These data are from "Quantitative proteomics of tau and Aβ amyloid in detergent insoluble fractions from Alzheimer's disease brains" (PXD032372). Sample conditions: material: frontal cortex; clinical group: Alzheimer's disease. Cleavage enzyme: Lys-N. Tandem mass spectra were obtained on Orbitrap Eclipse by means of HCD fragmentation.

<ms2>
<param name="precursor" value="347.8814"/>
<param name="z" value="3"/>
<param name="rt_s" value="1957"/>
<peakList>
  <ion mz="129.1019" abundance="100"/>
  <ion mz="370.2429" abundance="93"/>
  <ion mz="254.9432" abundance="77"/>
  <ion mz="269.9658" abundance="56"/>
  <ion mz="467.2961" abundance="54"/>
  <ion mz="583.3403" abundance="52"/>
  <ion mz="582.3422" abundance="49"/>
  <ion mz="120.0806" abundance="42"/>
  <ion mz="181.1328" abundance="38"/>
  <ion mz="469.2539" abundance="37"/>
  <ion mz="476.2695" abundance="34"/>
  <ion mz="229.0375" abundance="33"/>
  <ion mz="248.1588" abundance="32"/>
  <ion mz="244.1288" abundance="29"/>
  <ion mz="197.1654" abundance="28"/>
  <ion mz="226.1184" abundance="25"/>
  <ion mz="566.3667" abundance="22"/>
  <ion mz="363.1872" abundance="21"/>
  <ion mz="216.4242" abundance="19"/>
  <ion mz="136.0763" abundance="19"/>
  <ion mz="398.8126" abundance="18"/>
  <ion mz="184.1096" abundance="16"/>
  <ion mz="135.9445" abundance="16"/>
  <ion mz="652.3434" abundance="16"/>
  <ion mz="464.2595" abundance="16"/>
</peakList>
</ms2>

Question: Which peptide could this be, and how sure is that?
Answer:
* KQLPVLDKT (confidence 0.99)

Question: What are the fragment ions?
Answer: 120.0806 = b2-H2O++, 248.1588 = y2+, 363.1872 = y3+, 370.2429 = b3+, 467.2961 = b4+, 476.2695 = y4+, 566.3667 = b5+

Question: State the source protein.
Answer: Microtubule-associated protein 1 light chain 3 beta 2 (MAP1LC3B2, A6NCE7), residues 42 to 50 (shared; other genes: 2).

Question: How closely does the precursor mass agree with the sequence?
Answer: With a calculated m/z of 347.8816, the error comes to -0.6 ppm.

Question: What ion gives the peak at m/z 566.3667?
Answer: The identity of the m/z 566.3667 peak is b5+: the first 5 residues (KQLPV), charge 1+.